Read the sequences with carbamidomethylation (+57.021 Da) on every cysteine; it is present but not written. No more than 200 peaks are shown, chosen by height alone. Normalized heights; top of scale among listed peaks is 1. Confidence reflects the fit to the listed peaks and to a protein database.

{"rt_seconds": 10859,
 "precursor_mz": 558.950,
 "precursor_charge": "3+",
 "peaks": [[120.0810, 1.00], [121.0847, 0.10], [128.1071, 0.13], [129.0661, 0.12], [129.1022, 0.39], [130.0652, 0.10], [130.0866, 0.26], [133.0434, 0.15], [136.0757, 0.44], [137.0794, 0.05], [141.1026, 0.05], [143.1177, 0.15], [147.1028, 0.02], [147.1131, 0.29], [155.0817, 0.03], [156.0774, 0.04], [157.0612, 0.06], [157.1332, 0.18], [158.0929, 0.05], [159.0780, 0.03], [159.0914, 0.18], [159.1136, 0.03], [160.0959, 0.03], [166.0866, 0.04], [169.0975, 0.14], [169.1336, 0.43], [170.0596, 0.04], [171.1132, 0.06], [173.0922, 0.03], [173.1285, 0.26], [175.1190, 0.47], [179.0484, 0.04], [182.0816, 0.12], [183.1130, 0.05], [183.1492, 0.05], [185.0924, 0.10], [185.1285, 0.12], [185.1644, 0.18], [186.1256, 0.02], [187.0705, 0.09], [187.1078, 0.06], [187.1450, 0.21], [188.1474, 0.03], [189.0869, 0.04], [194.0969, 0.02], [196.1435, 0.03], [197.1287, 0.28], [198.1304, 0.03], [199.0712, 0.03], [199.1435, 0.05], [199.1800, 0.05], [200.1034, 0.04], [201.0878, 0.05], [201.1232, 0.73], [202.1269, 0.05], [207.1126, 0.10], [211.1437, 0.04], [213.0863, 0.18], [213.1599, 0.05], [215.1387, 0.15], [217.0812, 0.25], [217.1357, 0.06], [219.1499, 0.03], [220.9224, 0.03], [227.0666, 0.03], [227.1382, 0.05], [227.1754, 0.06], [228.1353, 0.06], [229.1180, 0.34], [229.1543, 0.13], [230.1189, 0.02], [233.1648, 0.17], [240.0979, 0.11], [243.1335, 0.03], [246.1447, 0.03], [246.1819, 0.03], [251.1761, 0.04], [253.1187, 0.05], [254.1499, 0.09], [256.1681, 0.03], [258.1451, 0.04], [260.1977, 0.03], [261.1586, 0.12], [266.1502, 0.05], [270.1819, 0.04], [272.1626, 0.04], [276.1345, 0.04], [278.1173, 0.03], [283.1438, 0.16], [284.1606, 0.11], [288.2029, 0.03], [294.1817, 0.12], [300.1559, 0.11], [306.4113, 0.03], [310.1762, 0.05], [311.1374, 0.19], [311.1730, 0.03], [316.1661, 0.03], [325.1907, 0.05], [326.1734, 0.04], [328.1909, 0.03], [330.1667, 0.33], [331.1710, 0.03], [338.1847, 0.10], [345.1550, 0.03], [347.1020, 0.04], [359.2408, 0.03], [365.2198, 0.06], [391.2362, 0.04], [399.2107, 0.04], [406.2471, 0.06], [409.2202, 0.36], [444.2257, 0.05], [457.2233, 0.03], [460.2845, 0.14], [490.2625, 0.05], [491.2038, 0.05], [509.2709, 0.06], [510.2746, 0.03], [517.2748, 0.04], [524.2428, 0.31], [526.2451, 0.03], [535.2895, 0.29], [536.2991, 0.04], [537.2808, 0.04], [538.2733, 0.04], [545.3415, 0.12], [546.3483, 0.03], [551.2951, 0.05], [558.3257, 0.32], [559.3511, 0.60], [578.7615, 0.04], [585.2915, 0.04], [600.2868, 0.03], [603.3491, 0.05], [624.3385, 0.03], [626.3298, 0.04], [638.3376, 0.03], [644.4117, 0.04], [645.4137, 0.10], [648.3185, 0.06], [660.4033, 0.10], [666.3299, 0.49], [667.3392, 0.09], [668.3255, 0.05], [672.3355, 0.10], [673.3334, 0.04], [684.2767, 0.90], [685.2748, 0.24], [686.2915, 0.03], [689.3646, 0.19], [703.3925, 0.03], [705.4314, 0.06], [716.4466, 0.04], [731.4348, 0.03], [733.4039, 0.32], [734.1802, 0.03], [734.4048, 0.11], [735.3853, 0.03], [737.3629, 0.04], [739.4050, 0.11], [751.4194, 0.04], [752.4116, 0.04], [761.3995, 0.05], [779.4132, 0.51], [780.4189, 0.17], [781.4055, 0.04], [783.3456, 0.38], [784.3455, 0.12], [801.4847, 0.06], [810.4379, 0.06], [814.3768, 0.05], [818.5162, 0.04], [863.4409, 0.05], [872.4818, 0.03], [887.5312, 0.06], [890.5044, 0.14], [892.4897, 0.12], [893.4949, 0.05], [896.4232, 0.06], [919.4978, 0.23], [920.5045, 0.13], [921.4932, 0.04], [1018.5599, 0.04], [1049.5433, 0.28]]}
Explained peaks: y1 +R = 175.1190; y2 +Y = 338.1847; y3 +A = 409.2202; y4 +D = 524.2428; y5 +C = 684.2767; y6 +V = 783.3456; y7 +L = 896.4232; b3 +[Acetyl]-LLH = 406.2471; b4 +E = 535.2895; b5 +M = 666.3299; b6 +I = 779.4132; b7 +L = 892.4897; y1-NH3 = 158.0929; b2-H2O = 251.1761; b4-H2O = 517.2748; b5-H2O = 648.3185; b6-H2O = 761.3995; a1 = 128.1071; a5 = 638.3376; a6 = 751.4194; int. CDA = 347.1020; imm. C(cam) = 133.0434; imm. Y = 136.0757; imm. Y iso1 = 137.0794; b5 iso1 = 667.3392; y5 iso1 = 685.2748; b6 iso1 = 780.4189; y6 iso1 = 784.3455; b7 iso1 = 893.4949
Best hit: [Acetyl]-LLHEMILVCDAYR
Certainty: 0.99
PTMs: acetylation on the N-terminus
Elemental formula: C74H119N19O21S2
Protein match: Coatomer subunit beta (COPB1, P53618)
Taxon: Homo sapiens
Precursor neutral mass: 1673.828 Da
Stretches of unproven order: L1-H3

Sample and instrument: Sample: Homo sapiens. Sample details: strain: OVISE; material: cultured cells; genotype: ARID1A mutant with tet-inducible wild-type ARID1A; treatment: vehicle (DMSO); time: 96 h; medium: RPMI 1640 with 10% fetal calf serum. Digestion protease: trypsin. Fragmentation = HCD.